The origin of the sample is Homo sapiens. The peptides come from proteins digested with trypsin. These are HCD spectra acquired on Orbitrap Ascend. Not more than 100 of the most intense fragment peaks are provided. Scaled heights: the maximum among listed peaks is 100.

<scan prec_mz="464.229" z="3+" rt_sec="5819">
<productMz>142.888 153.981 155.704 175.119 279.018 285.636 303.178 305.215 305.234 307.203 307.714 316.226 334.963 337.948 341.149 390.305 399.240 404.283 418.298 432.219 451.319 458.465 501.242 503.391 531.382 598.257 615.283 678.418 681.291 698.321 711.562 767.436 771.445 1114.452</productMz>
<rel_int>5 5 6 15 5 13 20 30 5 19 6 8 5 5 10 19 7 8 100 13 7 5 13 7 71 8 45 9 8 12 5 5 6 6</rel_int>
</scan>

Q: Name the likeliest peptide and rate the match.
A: (+304.21)-LLM(+15.99)NS(+79.97)EQR
Posterior probability: 99%

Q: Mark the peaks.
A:
175.119	y1
303.178	y2
305.215	cleaved tag
390.305	a1
418.298	b1
432.219	y3
501.242	y4-H3PO4
503.391	a2
531.382	b2
615.283	y5-H3PO4
678.418	b3

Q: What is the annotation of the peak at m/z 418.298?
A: The signal at m/z 418.298 is annotated b1: the first residue (L), charge 1+.

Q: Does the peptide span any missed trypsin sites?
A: No missed cleavages.

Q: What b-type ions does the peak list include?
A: b1, b2 and b3.